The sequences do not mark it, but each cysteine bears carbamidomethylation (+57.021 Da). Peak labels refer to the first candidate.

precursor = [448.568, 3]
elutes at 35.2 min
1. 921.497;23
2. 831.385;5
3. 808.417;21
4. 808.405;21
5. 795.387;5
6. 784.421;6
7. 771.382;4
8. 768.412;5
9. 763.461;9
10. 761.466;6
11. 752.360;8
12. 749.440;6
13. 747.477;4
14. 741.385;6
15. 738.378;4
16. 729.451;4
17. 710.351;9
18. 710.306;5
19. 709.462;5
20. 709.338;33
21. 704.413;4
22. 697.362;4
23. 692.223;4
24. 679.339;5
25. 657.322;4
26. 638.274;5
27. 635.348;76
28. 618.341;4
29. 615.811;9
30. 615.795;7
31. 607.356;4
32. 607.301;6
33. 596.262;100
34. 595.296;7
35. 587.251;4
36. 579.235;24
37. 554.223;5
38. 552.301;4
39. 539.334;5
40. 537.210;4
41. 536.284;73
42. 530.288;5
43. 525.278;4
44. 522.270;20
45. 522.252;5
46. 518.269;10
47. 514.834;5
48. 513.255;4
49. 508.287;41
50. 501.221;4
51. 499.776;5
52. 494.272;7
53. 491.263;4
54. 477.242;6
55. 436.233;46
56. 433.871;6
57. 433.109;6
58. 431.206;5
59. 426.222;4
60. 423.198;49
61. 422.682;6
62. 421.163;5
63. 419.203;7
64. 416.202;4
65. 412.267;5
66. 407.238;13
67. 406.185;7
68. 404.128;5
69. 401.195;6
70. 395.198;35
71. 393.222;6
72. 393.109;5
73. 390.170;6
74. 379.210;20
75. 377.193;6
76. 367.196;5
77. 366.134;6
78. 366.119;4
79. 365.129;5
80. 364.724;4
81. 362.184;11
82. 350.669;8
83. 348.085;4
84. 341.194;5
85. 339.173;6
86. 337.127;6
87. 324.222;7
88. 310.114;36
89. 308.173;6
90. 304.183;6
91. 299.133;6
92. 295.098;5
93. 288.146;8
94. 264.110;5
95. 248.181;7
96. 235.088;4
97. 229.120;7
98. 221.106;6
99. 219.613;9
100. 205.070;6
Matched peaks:
y(3) +FGR: 379.210
y(4) +G: 436.233
y(5) +C: 596.262
y(6) +I: 709.338
y(7) +V: 808.417
y(8) +I: 921.497
y(11)++ +DGH: 615.811
b(2) +LD: 229.120
b(4) +GH: 423.198
b(5) +I: 536.284
b(6) +V: 635.348
y(3)-NH3: 362.184
y(4)-NH3: 419.203
y(5)-NH3: 579.235
y(11)-NH3++: 607.301
b(5)-H2O: 518.269
a(5): 508.287
a(6): 607.356
internal GHI: 308.173
internal DGH: 310.114
internal CGF: 365.129
internal GHIV: 407.238
Best candidate: LDGHIVICGFGR (99%)
Molecular formula: C59H94N18O16S
Calculated mass: 1342.6816 Da
Bonds covered: 8 of 11
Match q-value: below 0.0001
Source protein: Potassium channel protein (CCNA_01688, A0A0H3CA15)
Residues: 117-128
Order taken from the database: G3-H4, F10-R12

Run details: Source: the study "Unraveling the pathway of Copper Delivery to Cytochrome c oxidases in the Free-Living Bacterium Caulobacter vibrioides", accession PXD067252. The sample material stems from Caulobacter vibrioides NA1000. Experimental condition: strain: NA1000; material: whole cells. Digested with trypsin. The data come from timsTOF Pro.